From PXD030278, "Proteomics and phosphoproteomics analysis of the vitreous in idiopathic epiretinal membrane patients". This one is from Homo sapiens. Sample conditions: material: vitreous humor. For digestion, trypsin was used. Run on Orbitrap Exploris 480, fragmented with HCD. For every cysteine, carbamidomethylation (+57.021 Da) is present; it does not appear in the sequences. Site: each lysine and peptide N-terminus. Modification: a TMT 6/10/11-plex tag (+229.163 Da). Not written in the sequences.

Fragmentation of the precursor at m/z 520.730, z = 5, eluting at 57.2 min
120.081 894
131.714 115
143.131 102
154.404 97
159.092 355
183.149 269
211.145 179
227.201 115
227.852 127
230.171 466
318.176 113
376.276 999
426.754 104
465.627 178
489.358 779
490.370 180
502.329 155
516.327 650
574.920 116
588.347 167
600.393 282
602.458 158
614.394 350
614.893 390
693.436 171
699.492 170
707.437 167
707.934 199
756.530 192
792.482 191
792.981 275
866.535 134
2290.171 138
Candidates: {"TTIEKPVWLGFLGPIIK": "99%"}
PTMs: only the fixed ones; Calculated mass: 2598.6122 Da; Intensity explained: 76%; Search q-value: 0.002; Protein: Ceruloplasmin (CP, P00450); Location: 82-98; Taxon: Homo sapiens; Measured neutral mass: 2598.614 Da
Peak annotations: immonium F (120.081) | immonium W (159.092) | internal-PI-CO (183.149) | internal-PI (211.145) | intact tag (230.171) | y1+ (376.276) | y2+ (489.358) | b5++ (516.327) | internal-IEK (600.393) | b7++ (614.394) | b7++ 13C (614.893) | y4+ (699.492) | b8++ (707.437) | b8++ 13C (707.934) | y5+ (756.530) | b10++ (792.482) | b10++ 13C (792.981)